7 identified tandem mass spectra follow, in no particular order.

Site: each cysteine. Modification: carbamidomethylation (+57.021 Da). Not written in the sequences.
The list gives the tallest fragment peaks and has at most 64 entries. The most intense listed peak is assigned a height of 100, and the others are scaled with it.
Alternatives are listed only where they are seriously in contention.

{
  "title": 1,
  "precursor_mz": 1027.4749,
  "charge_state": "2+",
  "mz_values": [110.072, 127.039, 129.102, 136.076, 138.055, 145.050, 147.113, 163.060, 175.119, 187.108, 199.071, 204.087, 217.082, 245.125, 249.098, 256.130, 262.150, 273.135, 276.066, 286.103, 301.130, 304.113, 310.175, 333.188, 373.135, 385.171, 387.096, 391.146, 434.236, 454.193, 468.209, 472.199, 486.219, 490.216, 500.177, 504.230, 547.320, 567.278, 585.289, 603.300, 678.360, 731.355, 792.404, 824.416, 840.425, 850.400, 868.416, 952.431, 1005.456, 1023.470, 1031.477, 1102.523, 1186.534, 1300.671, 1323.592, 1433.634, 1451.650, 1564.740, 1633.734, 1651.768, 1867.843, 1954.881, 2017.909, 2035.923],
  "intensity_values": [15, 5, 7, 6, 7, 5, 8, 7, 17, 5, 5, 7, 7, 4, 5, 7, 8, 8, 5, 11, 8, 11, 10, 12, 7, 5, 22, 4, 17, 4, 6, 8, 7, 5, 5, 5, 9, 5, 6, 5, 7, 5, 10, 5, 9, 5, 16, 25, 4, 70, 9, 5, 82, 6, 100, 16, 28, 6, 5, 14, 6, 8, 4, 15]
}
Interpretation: VSSESLQHYACNMLTASR (confidence 99%)
Mods: only the fixed ones | Chemical formula: C84H136N26O30S2 | Intensity explained: 79%
Fragment assignments: immonium H = 110.072 | immonium Y = 136.076 | y1 = 175.119 | b2 = 187.108 | int SE-H2O = 199.071 | int SE = 217.082 | y2-NH3 = 245.125 | b3-H2O = 256.130 | y2 = 262.150 | int HY-CO = 273.135 | int SSE-H2O = 286.103 | int HY = 301.130 | int SSE = 304.113 | y3 = 333.188 | b4-H2O = 385.171 | int SSES = 391.146 | y4 = 434.236 | b5-H2O = 472.199 | b5 = 490.216 | y5 = 547.320 | b6-H2O = 585.289 | b6 = 603.300 | y6 = 678.360 | b7 = 731.355 | y7 = 792.404 | a8 = 840.425 | b8-H2O = 850.400 | b8 = 868.416 | y8 = 952.431 | y9-H2O = 1005.456 | y9 = 1023.470 | b9 = 1031.477 | b10 = 1102.523 | y10 = 1186.534 | y11 = 1323.592 | y12-H2O = 1433.634 | y12 = 1451.650 | y13 = 1564.740 | y14 = 1651.768 | y16 = 1867.843 | y17 = 1954.881

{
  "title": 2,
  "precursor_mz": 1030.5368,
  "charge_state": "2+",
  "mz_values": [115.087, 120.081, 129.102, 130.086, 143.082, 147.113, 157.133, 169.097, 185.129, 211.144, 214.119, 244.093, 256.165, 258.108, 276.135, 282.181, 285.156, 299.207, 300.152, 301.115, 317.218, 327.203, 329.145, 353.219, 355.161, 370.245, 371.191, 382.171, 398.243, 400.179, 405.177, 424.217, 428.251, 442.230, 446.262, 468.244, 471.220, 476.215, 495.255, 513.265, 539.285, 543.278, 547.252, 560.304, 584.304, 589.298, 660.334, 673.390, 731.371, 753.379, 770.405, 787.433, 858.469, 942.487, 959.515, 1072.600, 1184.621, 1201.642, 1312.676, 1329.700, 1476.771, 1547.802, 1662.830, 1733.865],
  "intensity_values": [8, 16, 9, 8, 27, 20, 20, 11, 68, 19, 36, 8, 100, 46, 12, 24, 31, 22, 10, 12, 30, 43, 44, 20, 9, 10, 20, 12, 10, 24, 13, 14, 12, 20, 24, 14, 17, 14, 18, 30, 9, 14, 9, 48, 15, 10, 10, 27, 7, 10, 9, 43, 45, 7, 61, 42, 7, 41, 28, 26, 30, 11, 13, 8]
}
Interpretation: LAAAADAFQELTANLNEGIK (confidence 99%)
Mods: none | Chemical formula: C90H146N24O31 | Intensity explained: 84%
Fragment assignments: int AA-CO = 115.087 | immonium F = 120.081 | y1-H2O = 129.102 | y1-NH3 = 130.086 | int AA = 143.082 | y1 = 147.113 | a2 = 157.133 | b2 = 185.129 | int AAA = 214.119 | int NE = 244.093 | b3 = 256.165 | int QE = 258.108 | int FQ = 276.135 | int AAAA = 285.156 | y3-H2O = 299.207 | int NEG = 301.115 | y3 = 317.218 | b4 = 327.203 | int AAAD = 329.145 | a5 = 370.245 | int QEL = 371.191 | b5 = 398.243 | int FQE = 405.177 | y4-H2O = 428.251 | y4 = 446.262 | int NLNE = 471.220 | int AFQE = 476.215 | b6-H2O = 495.255 | b6 = 513.265 | y5-NH3 = 543.278 | y5 = 560.304 | b7 = 584.304 | y6 = 673.390 | b8 = 731.371 | y7-NH3 = 770.405 | y7 = 787.433 | y8 = 858.469 | y9-NH3 = 942.487 | y9 = 959.515 | y10 = 1072.600 | y11-NH3 = 1184.621 | y11 = 1201.642 | y12-NH3 = 1312.676 | y12 = 1329.700 | y13 = 1476.771 | y14 = 1547.802 | y15 = 1662.830 | y16 = 1733.865

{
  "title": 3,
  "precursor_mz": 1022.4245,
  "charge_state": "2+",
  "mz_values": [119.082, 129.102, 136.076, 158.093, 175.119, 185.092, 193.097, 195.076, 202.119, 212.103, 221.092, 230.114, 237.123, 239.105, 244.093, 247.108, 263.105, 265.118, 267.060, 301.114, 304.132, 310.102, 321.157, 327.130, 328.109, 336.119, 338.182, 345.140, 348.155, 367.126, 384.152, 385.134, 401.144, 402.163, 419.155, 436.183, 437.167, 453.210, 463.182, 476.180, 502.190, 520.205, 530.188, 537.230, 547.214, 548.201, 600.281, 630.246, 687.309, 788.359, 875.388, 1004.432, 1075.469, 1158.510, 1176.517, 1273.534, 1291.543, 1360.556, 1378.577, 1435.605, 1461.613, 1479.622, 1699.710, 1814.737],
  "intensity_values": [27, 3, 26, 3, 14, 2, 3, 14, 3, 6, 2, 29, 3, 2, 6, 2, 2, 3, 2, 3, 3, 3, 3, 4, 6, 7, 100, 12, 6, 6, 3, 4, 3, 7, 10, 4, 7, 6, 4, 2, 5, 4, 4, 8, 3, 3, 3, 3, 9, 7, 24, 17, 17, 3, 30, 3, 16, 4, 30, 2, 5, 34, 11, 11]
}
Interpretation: TQDGYTSDTAESTSFDYR (confidence 99%)
Mods: none | Chemical formula: C85H122N22O37 | Intensity explained: 80%
Fragment assignments: immonium Y = 136.076 | y1-NH3 = 158.093 | y1 = 175.119 | int GY-CO = 193.097 | a2 = 202.119 | b2-H2O = 212.103 | int GY = 221.092 | b2 = 230.114 | int YT-CO = 237.123 | int QD = 244.093 | int YT-H2O = 247.108 | int YT = 265.118 | int QDG = 301.114 | y2-NH3 = 321.157 | b3-H2O = 327.130 | int DGY = 336.119 | y2 = 338.182 | b3 = 345.140 | b4-H2O = 384.152 | b4-NH3 = 385.134 | b4 = 402.163 | y3-NH3 = 436.183 | int DGYT = 437.167 | y3 = 453.210 | b5-H2O = 547.214 | b5-NH3 = 548.201 | y4 = 600.281 | y5 = 687.309 | y6 = 788.359 | y7 = 875.388 | y8 = 1004.432 | y9 = 1075.469 | y10-H2O = 1158.510 | y10 = 1176.517 | y11-H2O = 1273.534 | y11 = 1291.543 | y12-H2O = 1360.556 | y12 = 1378.577 | y13-H2O = 1461.613 | y13 = 1479.622 | y15 = 1699.710 | y16 = 1814.737

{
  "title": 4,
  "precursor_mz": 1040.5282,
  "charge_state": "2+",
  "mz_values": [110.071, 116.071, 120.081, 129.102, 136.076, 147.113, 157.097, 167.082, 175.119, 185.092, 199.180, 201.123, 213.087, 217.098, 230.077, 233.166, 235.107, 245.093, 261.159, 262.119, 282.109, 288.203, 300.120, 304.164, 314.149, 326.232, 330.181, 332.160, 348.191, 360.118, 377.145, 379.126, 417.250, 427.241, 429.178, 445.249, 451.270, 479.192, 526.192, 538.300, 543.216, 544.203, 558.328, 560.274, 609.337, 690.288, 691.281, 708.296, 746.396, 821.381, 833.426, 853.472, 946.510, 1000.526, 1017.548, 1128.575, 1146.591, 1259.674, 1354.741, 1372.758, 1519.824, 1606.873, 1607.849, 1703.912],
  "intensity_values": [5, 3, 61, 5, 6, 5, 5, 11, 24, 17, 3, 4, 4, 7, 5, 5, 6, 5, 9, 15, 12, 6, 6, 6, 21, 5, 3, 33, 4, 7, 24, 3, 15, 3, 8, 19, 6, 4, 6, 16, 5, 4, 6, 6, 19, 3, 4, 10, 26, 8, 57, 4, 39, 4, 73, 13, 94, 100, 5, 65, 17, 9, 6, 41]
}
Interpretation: FNDPSFLLEALSHASYIR (confidence 99%)
Mods: none | Chemical formula: C96H142N24O28 | Intensity explained: 90%
Fragment assignments: immonium H = 110.071 | immonium F = 120.081 | immonium Y = 136.076 | int PS-CO = 157.097 | int PS-H2O = 167.082 | y1 = 175.119 | int PS = 185.092 | int LS = 201.123 | int DP = 213.087 | int SF-H2O = 217.098 | int ND = 230.077 | int FL-CO = 233.166 | int SF = 235.107 | b2-NH3 = 245.093 | int FL = 261.159 | b2 = 262.119 | int DPS-H2O = 282.109 | y2 = 288.203 | int DPS = 300.120 | int PSF-H2O = 314.149 | int SFL-H2O = 330.181 | int PSF = 332.160 | int SFL = 348.191 | b3-NH3 = 360.118 | b3 = 377.145 | y3 = 451.270 | y4 = 538.300 | b5-H2O = 543.216 | b5-NH3 = 544.203 | int PSFLL = 558.328 | y5 = 609.337 | b6-H2O = 690.288 | b6 = 708.296 | y6 = 746.396 | b7 = 821.381 | y7 = 833.426 | y8 = 946.510 | y9-NH3 = 1000.526 | y9 = 1017.548 | y10-H2O = 1128.575 | y10 = 1146.591 | y11 = 1259.674 | y12-H2O = 1354.741 | y12 = 1372.758 | y13 = 1519.824 | y14 = 1606.873 | y15 = 1703.912

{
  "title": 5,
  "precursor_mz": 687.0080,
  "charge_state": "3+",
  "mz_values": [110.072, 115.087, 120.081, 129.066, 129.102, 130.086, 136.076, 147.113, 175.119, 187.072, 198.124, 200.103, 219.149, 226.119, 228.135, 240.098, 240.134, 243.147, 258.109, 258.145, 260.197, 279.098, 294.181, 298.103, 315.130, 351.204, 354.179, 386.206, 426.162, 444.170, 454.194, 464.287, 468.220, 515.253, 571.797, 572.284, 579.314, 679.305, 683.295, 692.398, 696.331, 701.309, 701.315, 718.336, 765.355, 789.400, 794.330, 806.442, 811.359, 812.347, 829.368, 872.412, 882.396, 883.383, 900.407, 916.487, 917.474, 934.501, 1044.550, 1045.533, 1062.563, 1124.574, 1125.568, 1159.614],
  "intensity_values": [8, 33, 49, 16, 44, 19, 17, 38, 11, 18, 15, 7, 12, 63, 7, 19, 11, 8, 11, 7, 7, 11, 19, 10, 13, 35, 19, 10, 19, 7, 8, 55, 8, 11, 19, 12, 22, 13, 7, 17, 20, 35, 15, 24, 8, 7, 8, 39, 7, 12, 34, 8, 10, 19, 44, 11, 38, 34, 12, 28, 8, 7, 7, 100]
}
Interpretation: KEQEGEQAPQQNLDLGFK (confidence 99%)
Mods: none | Chemical formula: C88H139N25O32 | Intensity explained: 79%
Fragment assignments: immonium F = 120.081 | y1-H2O = 129.102 | y1-NH3 = 130.086 | y1 = 147.113 | int EG = 187.072 | int PQ-CO = 198.124 | int QA = 200.103 | int PQ = 226.119 | int NL = 228.135 | int EQ-H2O = 240.098 | b2-H2O = 240.134 | int EQ = 258.109 | b2 = 258.145 | y2 = 294.181 | int QEG = 315.130 | y3 = 351.204 | int PQQ = 354.179 | b3 = 386.206 | int EQEG = 444.170 | y4 = 464.287 | int PQQN = 468.220 | y10-NH3^2 = 571.797 | y5 = 579.314 | b6-H2O = 683.295 | y6 = 692.398 | int PQQNLD = 696.331 | b6 = 701.309 | y7 = 806.442 | b7-H2O = 811.359 | b7-NH3 = 812.347 | b7 = 829.368 | a8 = 872.412 | b8-H2O = 882.396 | b8-NH3 = 883.383 | b8 = 900.407 | y8-H2O = 916.487 | y8-NH3 = 917.474 | y8 = 934.501 | y9-H2O = 1044.550 | y9-NH3 = 1045.533 | y9 = 1062.563 | y10 = 1159.614

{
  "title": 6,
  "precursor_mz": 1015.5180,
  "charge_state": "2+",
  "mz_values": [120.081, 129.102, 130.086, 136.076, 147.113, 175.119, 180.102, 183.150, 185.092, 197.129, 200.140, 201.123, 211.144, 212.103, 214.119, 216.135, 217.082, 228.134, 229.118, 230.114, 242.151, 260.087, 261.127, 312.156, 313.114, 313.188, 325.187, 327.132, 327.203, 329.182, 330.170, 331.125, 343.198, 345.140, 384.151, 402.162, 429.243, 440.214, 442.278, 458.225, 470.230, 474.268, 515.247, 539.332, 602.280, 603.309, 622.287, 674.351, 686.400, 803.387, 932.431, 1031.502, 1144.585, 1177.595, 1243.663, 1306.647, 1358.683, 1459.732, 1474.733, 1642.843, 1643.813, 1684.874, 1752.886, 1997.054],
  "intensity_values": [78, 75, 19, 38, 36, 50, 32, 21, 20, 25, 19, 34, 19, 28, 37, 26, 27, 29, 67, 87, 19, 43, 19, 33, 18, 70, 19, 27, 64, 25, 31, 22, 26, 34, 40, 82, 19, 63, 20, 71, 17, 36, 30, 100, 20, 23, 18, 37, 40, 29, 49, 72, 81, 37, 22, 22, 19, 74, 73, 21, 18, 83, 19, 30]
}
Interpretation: LDTQITDVIVEEAENNVK (confidence 99%)
Mods: none | Chemical formula: C86H144N22O34 | Intensity explained: 39%
Fragment assignments: y1-H2O = 129.102 | y1-NH3 = 130.086 | y1 = 147.113 | a2 = 201.123 | b2 = 229.118 | b3-H2O = 312.156 | int DTQ-H2O = 327.132 | b3 = 330.170 | y3-NH3 = 343.198 | int DTQ = 345.140 | b4-H2O = 440.214 | b4 = 458.225 | y4 = 474.268 | y5 = 603.309 | y6 = 674.351 | y7 = 803.387 | y8 = 932.431 | y9 = 1031.502 | y10 = 1144.585 | y11 = 1243.663 | y12 = 1358.683 | y13 = 1459.732

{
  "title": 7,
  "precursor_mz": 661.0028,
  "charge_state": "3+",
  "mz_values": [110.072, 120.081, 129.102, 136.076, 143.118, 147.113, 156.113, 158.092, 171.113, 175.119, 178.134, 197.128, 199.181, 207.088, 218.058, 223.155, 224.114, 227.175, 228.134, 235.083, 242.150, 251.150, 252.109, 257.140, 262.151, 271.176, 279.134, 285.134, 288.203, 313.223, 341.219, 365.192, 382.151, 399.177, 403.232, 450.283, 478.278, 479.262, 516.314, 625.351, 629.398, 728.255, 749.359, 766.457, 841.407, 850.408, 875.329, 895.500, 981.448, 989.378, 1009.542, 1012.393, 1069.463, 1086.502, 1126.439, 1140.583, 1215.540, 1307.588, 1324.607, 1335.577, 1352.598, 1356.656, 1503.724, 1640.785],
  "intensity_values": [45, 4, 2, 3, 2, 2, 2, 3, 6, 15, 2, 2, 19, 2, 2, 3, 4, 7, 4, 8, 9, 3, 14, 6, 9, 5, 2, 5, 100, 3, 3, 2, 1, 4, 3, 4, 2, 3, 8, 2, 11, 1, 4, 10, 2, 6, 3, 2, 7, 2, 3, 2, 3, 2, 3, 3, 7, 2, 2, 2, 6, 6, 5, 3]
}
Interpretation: IINHFSEMNEHIIDIR (confidence 99%)
Mods: none | Chemical formula: C87H137N25O26S | Intensity explained: 79%
Fragment assignments: immonium H = 110.072 | immonium F = 120.081 | y1-NH3 = 158.092 | y1 = 175.119 | a2 = 199.181 | int HI-CO = 223.155 | int NH-CO = 224.114 | b2 = 227.175 | int IN = 228.134 | int HI = 251.150 | int NH = 252.109 | int HF-CO = 257.140 | y2-NH3 = 271.176 | int HF = 285.134 | y2 = 288.203 | a3 = 313.223 | b3 = 341.219 | int INH = 365.192 | int NHF = 399.177 | y3 = 403.232 | a4 = 450.283 | b4 = 478.278 | int HIID = 479.262 | y4 = 516.314 | b5 = 625.351 | y5 = 629.398 | y6 = 766.457 | y7 = 895.500 | y8 = 1009.542 | b9 = 1086.502 | y9 = 1140.583 | b10 = 1215.540 | a11 = 1324.607 | b11-NH3 = 1335.577 | b11 = 1352.598 | y11 = 1356.656 | y12 = 1503.724 | y13 = 1640.785

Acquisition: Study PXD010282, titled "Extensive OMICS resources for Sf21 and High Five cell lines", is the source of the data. Species listed for the study: Spodoptera frugiperda and Trichoplusia ni. The protease here was trypsin. Where isotope peaks gave a fragment's charge, it was converted to its singly charged m/z.